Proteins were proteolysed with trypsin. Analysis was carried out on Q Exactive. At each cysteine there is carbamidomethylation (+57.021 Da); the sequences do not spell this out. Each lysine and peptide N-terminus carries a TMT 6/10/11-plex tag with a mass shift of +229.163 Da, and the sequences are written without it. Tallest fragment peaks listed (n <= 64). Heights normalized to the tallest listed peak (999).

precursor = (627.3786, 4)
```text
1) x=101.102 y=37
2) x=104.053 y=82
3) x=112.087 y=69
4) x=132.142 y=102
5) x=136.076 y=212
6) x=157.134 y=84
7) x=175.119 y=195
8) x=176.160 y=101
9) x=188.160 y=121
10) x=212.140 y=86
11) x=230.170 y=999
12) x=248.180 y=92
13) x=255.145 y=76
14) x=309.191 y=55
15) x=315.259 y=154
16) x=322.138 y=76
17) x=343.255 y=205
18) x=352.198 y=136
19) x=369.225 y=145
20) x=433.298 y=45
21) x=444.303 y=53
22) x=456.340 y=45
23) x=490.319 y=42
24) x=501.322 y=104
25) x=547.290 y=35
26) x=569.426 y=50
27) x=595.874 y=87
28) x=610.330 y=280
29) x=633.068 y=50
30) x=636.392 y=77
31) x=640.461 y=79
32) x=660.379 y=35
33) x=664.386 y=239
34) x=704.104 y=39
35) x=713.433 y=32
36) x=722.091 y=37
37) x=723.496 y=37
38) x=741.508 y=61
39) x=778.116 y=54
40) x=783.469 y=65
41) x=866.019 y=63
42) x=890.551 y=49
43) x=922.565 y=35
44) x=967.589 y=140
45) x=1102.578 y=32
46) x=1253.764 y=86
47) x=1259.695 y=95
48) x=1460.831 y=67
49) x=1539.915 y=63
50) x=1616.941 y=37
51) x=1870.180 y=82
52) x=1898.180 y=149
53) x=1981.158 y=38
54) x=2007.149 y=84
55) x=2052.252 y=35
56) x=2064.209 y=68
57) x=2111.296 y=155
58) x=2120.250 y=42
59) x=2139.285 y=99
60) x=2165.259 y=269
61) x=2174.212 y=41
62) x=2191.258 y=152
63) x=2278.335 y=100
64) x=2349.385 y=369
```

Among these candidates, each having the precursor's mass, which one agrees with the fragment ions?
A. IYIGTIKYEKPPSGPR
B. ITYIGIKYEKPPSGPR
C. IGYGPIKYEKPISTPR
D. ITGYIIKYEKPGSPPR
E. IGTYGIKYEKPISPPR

D
Ion types: b and y; matched: 10 for A, 11 for B, 5 for C, 15 for D and 7 for E.

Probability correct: 0.99
Peak identities:
- y1, 175.119
- y3, 369.225
- y6, 610.330
- y7, 967.589
- y9, 1259.695
- y10, 1616.941
- y15^3, 722.091
- b1, 343.255
- b2, 444.303
- b3, 501.322
- b4, 664.386
- b6, 890.551
- b9, 1539.915
- b10^3, 633.068
- b13^3, 713.433
- y2-NH3, 255.145
- y3-NH3, 352.198
- b13-H2O, 2120.250
- a1, 315.259
- a4, 636.392
- internal TGY, 322.138
- R-NH3 immonium, 112.087
- Y immonium, 136.076
- tag ion, 230.170